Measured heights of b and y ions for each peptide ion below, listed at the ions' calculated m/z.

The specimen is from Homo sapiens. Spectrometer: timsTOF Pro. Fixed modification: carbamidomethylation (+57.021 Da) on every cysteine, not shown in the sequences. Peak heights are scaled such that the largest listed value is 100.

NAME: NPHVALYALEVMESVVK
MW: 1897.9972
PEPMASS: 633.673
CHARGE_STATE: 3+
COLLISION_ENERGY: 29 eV
316.679; 57 (b6 2+)
345.250; 34 (y3)
346.686; 45 (y6 2+)
349.162; 80 (b3)
396.220; 63 (y7 2+)
398.211; 82 (b7 2+)
432.282; 41 (y4)
433.730; 58 (b8 2+)
448.230; 64 (b4)
490.272; 45 (b9 2+)
517.284; 47 (y9 2+)
519.267; 100 (b5)
554.793; 56 (b10 2+)
561.324; 33 (y5)
604.327; 47 (b11 2+)
632.352; 28 (b6)
634.334; 39 (y11 2+)
692.365; 97 (y6)
777.885; 35 (b14 2+)
791.433; 73 (y7)
795.415; 30 (b7)
844.458; 42 (y15 2+)
866.452; 79 (b8)
920.476; 30 (y8)
979.536; 39 (b9)
1033.560; 35 (y9)
1104.597; 44 (y10)
1108.579; 19 (b10)

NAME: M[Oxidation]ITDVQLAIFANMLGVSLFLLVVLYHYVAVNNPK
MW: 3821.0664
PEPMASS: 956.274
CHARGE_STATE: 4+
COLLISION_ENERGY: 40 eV
477.201; 66 (b4)
576.270; 69 (b5)
704.328; 37 (b6)
741.425; 36 (y7)
871.504; 100 (y15 2+)
888.450; 33 (b8)
945.038; 63 (y16 2+)
1001.534; 93 (b9)
1001.580; 7 (y17 2+)
1041.548; 75 (y9)
1045.096; 58 (y18 2+)
1148.602; 29 (b10)

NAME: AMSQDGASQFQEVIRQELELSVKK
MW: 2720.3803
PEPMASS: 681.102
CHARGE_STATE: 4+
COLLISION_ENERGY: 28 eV
418.175; 52 (b4)
533.202; 31 (b5)
574.392; 45 (y5)
590.224; 38 (b6)
661.261; 67 (b7)
671.906; 50 (y11 2+)
703.435; 71 (y6)
721.440; 100 (y12 2+)
748.293; 53 (b8)
785.962; 87 (y13 2+)
816.519; 48 (y7)
876.352; 37 (b9)
923.525; 58 (y15 2+)
945.562; 37 (y8)
987.555; 21 (y16 2+)
1023.420; 36 (b10)
1073.620; 46 (y9)
1095.100; 30 (y19 2+)

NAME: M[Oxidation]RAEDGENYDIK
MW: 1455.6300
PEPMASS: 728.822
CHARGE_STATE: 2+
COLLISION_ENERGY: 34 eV
260.197; 100 (y2)
504.223; 71 (b4)
538.287; 80 (y4)
619.250; 78 (b5)
652.330; 80 (y5)
676.272; 70 (b6)
805.315; 70 (b7)
838.394; 21 (y7)
919.357; 88 (b8)
1197.448; 82 (b10)
1310.532; 63 (b11)

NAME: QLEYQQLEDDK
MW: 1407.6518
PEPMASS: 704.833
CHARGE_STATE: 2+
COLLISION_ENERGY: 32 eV
371.193; 40 (b3)
377.167; 100 (y3)
506.209; 53 (y4)
534.256; 29 (b4)
619.293; 28 (y5)
747.352; 43 (y6)
875.411; 68 (y7)
903.457; 24 (b7)
1038.474; 56 (y8)
1167.516; 4 (y9)